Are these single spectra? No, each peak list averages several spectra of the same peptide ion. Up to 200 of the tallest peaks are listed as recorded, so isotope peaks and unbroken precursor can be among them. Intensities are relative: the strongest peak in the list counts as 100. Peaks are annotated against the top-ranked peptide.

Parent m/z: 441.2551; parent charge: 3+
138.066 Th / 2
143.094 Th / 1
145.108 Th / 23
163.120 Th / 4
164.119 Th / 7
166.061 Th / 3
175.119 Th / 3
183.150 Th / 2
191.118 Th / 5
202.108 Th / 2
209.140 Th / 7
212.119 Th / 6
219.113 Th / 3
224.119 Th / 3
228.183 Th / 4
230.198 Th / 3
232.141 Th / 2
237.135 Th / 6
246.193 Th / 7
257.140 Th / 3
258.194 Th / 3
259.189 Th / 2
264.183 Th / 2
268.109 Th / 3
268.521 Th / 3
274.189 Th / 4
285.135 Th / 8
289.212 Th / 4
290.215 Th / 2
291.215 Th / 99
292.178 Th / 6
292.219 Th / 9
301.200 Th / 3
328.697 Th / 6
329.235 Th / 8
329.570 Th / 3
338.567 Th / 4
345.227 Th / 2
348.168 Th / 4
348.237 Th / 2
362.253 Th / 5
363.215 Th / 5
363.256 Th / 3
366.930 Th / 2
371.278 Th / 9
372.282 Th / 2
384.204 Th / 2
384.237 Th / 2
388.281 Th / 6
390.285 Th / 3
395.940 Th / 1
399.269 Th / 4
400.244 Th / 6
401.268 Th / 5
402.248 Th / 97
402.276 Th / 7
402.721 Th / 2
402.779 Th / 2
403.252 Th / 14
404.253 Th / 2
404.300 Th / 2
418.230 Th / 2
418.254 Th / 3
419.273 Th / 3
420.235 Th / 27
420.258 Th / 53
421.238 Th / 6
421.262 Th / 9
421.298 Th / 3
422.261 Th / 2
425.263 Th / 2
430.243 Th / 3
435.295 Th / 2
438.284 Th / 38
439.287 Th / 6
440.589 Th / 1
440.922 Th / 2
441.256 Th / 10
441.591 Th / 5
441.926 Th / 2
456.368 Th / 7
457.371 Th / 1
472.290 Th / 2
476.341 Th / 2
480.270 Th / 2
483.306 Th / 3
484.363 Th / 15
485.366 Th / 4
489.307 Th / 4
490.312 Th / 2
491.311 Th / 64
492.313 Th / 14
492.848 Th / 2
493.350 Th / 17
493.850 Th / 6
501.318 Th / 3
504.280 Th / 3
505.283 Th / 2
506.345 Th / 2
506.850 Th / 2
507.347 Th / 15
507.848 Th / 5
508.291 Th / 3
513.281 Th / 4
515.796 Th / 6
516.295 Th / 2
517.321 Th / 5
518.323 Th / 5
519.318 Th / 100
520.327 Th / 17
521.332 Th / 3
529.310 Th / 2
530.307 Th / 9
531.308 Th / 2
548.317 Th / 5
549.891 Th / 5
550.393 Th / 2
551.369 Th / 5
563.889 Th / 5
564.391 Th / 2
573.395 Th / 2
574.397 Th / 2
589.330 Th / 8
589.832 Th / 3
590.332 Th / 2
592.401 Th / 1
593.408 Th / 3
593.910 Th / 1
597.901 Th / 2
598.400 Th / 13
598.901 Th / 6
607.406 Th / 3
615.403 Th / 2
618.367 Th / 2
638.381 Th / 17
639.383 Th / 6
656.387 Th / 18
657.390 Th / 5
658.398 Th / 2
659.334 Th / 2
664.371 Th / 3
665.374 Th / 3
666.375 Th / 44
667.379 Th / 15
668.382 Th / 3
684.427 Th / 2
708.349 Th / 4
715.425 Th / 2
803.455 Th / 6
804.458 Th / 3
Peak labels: y1 +K[iTRAQ4plex] at 291.215 | y2 +E at 420.258 | y4 +HV at 656.387 | y4^2 at 328.697 | y8^2 at 515.796 | b1 +[iTRAQ4plex]-F at 292.178 | b2 +A at 363.215 | b3 +G at 420.235 | b5 +VF at 666.375 | y1-17 at 274.189 | y2-18 at 402.248 | y3-18 at 501.318 | y4-18 at 638.381 | a1 at 264.183 | prec^3 at 441.256 | int HV-28 at 209.140 | int HV at 237.135 | int FH-28 at 257.140 | int FH at 285.135 | int VFH at 384.204 | whole tag at 145.108 | y1 iso1 at 292.219 | b3 iso1 at 421.238 | y2 iso1 at 421.262 | y2 iso2 at 422.261 | prec^3 iso1 at 441.591 | prec^3 iso2 at 441.926 | y8^2 iso1 at 516.295 | y4-18 iso1 at 639.383 | y4 iso1 at 657.390 | y4 iso2 at 658.398 | b5 iso1 at 667.379 | b5 iso2 at 668.382
ID: [iTRAQ4plex]-FAGVFHVEK[iTRAQ4plex], 99%
Formula: C58[13C]6H96N14[15N]2O14
Monoisotopic mass: 1320.7434 Da
Explained intensity: 44%

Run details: The sample comes from Plasmodium falciparum. Method used for fragmentation: HCD.